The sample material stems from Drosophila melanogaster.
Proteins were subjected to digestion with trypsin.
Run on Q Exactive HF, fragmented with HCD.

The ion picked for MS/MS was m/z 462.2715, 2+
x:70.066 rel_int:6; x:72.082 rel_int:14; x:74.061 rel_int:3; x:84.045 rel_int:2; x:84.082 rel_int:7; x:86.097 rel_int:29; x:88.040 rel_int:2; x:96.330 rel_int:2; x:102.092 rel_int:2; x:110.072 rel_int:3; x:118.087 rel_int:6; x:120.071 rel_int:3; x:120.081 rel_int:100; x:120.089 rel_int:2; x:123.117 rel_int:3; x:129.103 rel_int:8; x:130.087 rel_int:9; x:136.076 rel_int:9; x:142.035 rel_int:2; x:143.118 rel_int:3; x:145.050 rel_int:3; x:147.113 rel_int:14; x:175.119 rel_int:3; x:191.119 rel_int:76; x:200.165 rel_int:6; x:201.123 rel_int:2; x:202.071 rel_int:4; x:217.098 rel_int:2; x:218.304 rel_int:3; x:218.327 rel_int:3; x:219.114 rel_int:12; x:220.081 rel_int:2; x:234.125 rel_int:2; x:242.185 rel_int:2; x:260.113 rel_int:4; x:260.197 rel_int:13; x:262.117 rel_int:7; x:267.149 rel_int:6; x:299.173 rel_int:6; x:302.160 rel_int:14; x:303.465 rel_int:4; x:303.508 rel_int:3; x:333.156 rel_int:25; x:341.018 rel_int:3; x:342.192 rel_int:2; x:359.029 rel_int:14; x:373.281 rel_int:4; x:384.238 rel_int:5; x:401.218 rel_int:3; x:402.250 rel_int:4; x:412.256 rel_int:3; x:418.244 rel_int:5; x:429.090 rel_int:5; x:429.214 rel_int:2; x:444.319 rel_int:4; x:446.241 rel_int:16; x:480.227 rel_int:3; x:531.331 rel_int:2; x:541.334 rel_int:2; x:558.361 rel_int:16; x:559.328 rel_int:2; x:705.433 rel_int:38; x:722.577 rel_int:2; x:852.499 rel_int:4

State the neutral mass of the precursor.
In daltons, 922.528, from (m/z − 1.00728) × 2.

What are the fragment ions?
120.081: immonium F; 191.119: a2; 705.433: y6; 86.097: immonium L/I; 333.156: internal FNA; 558.361: y5; 446.241: internal FNAL; 147.113: y1; 260.197: y2; 219.114: b2; 130.087: y1-NH3; 129.103: y1-H2O; 262.117: internal FN; 84.082: immonium K-NH3; 299.173: internal NAL; 418.244: y7-NH3++; 373.281: y3; 444.319: y4; 852.499: y7; 412.256: internal NALI; 480.227: b4; 242.185: y2-H2O; 541.334: y5-NH3; 234.125: internal FN-CO

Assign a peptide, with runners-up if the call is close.
AFFNALIK
Posterior probability: 99%

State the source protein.
RE02581p (Nrd1, Q5U158), residues 733 to 740.

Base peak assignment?
The ion immonium F accounts for m/z 120.081: the immonium ion of phenylalanine.

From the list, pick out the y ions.
y1, y2, y3, y4, y5, y6 and y7.

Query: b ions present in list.
b2 and b4.